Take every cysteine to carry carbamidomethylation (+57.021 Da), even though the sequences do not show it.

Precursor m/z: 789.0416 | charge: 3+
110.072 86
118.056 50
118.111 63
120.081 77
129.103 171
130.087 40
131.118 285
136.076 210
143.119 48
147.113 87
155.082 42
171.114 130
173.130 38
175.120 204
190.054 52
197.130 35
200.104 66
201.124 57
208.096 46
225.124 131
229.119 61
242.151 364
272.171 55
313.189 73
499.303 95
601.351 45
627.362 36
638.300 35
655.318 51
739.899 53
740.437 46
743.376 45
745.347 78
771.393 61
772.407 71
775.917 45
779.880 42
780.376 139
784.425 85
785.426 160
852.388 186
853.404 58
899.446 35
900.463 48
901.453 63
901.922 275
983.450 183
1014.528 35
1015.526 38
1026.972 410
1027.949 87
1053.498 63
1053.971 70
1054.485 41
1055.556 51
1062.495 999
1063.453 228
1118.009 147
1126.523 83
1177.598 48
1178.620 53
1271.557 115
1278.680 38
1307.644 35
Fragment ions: y1+ 175.120, y5+ 655.318, y11+ 1271.557, y14++ 852.388, y15++ 901.922, y16++ 983.450, y17++ 1026.972, y18++ 1062.495, y19++ 1126.523, b2+ 242.151, b3+ 313.189, y5-NH3+ 638.300, y18-NH3++ 1053.971, y19-NH3++ 1118.009, b2-NH3+ 225.124, internal PG 155.082, internal QA 200.104, internal VE-CO 201.124, internal VE 229.119, immonium F 120.081, immonium Y 136.076
Possible sequences:
1. LQASYVEFRPSQGCSPGYYR: 90%
Modified residues: only the fixed ones
Error: +3.1 ppm
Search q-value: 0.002
Source protein: Isoform 1 of Laminin subunit alpha-3 (LAMA3, Q16787-1)
Species: Homo sapiens

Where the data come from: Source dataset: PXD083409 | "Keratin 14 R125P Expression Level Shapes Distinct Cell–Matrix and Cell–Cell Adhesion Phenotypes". Sample organism: Homo sapiens. The sample: material: integrin adhesion complexes from keratinocytes; time: 72 h culture; extract: DTBP-crosslinked integrin adhesion complex isolation, in-gel trypsin digestion. Proteins were digested with trypsin. Spectra from Q Exactive HF.